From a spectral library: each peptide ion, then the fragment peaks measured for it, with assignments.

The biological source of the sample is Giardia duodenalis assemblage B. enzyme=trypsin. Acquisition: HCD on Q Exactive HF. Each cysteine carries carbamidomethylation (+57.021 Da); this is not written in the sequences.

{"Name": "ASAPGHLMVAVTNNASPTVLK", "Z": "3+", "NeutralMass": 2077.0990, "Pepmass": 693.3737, "masses": [143.118, 147.113, 171.113, 212.103, 215.139, 216.098, 243.134, 260.197, 267.150, 292.137, 298.177, 438.235, 536.264, 557.366, 608.335, 634.331, 635.334, 644.397, 695.327, 706.374, 715.434, 765.374, 829.478, 832.377, 846.426, 864.440, 917.463, 926.496, 935.476, 943.520, 958.474, 1027.543, 1028.529, 1029.513, 1034.541, 1035.561, 1044.568, 1057.552, 1091.518, 1142.594], "heights": [1873, 3184, 2366, 2529, 6836, 3589, 4487, 3589, 1758, 1892, 1537, 2064, 1968, 7798, 1509, 2466, 3711, 9888, 2234, 4089, 7158, 3037, 5063, 2305, 1560, 6128, 1675, 2421, 10000, 5493, 2488, 3118, 2617, 4146, 4299, 1985, 4875, 2255, 2051, 2939], "assignment": ["internal VA-CO", "y1", "internal VA", "b3-H2O", "", "internal TN", "", "y2", "", "internal PGH", "internal PTV", "", "internal PGHLM", "y5", "", "b7", "internal PGHLMV", "y6", "", "", "y7", "b8", "y8", "", "b9-H2O", "b9", "b10-H2O", "y9-NH3", "b10", "y9", "", "y10-NH3", "", "", "b11", "", "y10", "", "", ""]}
Match confidence: very high

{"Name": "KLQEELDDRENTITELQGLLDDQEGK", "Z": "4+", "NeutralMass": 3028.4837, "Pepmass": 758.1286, "masses": [216.058, 231.098, 242.149, 299.061, 302.328, 333.177, 444.210, 461.236, 556.612, 576.262, 662.321, 691.288, 705.018, 727.350, 736.353, 739.386, 778.904, 784.396, 792.897, 804.373, 834.417, 843.421, 856.436, 880.391, 898.935, 907.942, 917.456, 950.488, 955.969, 964.486, 974.478, 1028.516, 1029.005, 1057.025, 1058.011, 1085.509, 1102.535, 1106.525, 1107.554, 1108.557], "heights": [2407, 1605, 1403, 1416, 925, 1005, 936, 1312, 907, 2886, 1334, 8794, 1500, 1250, 4736, 1960, 1356, 1146, 4001, 10000, 3223, 2625, 971, 1103, 2812, 9302, 2123, 1068, 1014, 3188, 8979, 1133, 961, 3091, 1478, 2542, 988, 876, 1182, 1453], "assignment": ["", "internal TE", "internal LQ", "", "", "y3", "y4-NH3", "y4", "", "y5", "", "y6", "b18^3", "b12-H2O^2", "b12^2", "", "", "", "b13^2", "y7", "b14-H2O^2", "b14^2", "b7", "", "b15-H2O^2", "b15^2", "y8", "", "b16-NH3^2", "b16^2", "y9", "b17^2", "", "b18^2", "", "y10-NH3", "y10", "", "", ""]}
Match confidence: very high

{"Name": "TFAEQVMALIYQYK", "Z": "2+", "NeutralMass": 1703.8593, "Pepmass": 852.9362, "masses": [120.081, 129.102, 136.075, 175.119, 200.139, 201.087, 221.128, 228.135, 240.098, 249.123, 258.107, 292.129, 302.152, 302.327, 310.176, 316.170, 320.160, 329.145, 405.215, 413.185, 420.225, 421.206, 428.214, 431.193, 438.235, 449.203, 559.252, 577.262, 601.297, 714.382, 827.467, 898.502, 905.486, 1029.541, 1128.612, 1129.600, 1239.631, 1256.658, 1385.725, 1456.737], "heights": [3157, 1667, 1365, 823, 783, 2468, 10000, 679, 717, 7285, 991, 1509, 980, 1541, 2683, 1154, 3618, 2827, 693, 680, 1116, 1699, 735, 864, 1687, 1589, 1223, 911, 6021, 2366, 2195, 3052, 2262, 5923, 3325, 790, 1078, 1329, 1189, 1396], "assignment": ["immonium F", "y1-H2O", "immonium Y", "", "internal QV-CO", "internal AE", "a2", "internal QV", "internal EQ-H2O", "b2", "internal EQ", "internal YQ", "b3-H2O", "", "y2", "internal MAL", "b3", "internal AEQ", "internal IYQ", "", "y3-H2O", "y3-NH3", "internal AEQV", "b4-H2O", "y3", "b4", "b5-H2O", "b5", "y4", "y5", "y6", "y7", "", "y8", "y9", "", "", "", "y11", "y12"]}
Match confidence: very high